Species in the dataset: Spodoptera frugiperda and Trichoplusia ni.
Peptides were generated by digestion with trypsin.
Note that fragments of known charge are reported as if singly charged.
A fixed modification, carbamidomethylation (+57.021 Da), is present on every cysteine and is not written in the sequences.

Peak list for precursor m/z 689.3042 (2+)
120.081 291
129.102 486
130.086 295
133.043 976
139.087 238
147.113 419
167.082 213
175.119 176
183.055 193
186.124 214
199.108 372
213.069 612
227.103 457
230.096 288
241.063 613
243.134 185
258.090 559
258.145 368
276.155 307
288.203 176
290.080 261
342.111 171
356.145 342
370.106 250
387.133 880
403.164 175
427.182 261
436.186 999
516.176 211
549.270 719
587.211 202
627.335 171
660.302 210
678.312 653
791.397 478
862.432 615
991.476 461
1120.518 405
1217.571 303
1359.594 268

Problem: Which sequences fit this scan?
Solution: CPEEAIELCEK - 99%

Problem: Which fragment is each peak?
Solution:
129.102  y1-18
130.086  y1-17
133.043  a1
147.113  y1
199.108  internal PE-28
227.103  internal PE
230.096  a2
243.134  internal IE
258.090  b2
258.145  y2-18
276.155  y2
290.080  internal CE
356.145  internal PEE
387.133  b3
403.164  internal ELC
427.182  internal PEEA
436.186  y3
516.176  b4
549.270  y4
587.211  b5
660.302  y5-18
678.312  y5
791.397  y6
862.432  y7
991.476  y8
1120.518  y9
1217.571  y10